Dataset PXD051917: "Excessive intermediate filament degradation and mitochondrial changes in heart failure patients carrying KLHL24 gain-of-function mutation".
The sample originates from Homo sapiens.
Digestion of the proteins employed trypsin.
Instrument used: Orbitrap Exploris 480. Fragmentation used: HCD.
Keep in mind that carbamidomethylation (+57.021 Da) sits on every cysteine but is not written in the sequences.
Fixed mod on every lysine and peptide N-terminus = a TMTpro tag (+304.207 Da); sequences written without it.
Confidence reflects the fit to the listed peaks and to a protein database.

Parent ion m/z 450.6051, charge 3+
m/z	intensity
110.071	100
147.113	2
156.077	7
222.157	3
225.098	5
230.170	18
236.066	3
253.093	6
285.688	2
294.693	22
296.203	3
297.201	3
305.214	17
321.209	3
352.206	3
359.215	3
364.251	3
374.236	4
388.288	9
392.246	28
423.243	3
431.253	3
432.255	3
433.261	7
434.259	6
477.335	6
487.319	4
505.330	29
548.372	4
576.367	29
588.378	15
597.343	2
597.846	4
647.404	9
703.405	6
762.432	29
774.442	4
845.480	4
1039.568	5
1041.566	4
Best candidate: SIAADHK, probability 99%
Modified residues: only the fixed ones | Elemental formula: C47[13C]14H102N12[15N]4O17 | Theoretical neutral mass: 1348.7960 Da | Source protein: Nucleoporin SEH1 (SEH1L, Q96EE3) | Residues: 6-12 | Organism: Homo sapiens | Measured neutral mass: 1348.793 Da | Order not shown by the fragments: H6-K7
Interpreted peaks:
110.071	100	immonium H
147.113	2	unknown
156.077	7	unknown
222.157	3	unknown
225.098	5	DH-CO internal
230.170	18	unknown
236.066	3	unknown
253.093	6	DH internal
285.688	2	unknown
294.693	22	y2++
296.203	3	unknown
297.201	3	unknown
305.214	17	cleaved tag
321.209	3	unknown
352.206	3	y3++
359.215	3	unknown
364.251	3	a1
374.236	4	unknown
388.288	9	unknown
392.246	28	b1
423.243	3	y5++
431.253	3	unknown
432.255	3	unknown
433.261	7	unknown
434.259	6	unknown
477.335	6	a2
487.319	4	b2-H2O
505.330	29	b2
548.372	4	a3
576.367	29	b3
588.378	15	y2
597.343	2	unknown
597.846	4	unknown
647.404	9	b4
703.405	6	y3
762.432	29	b5
774.442	4	y4
845.480	4	y5
1039.568	5	unknown
1041.566	4	unknown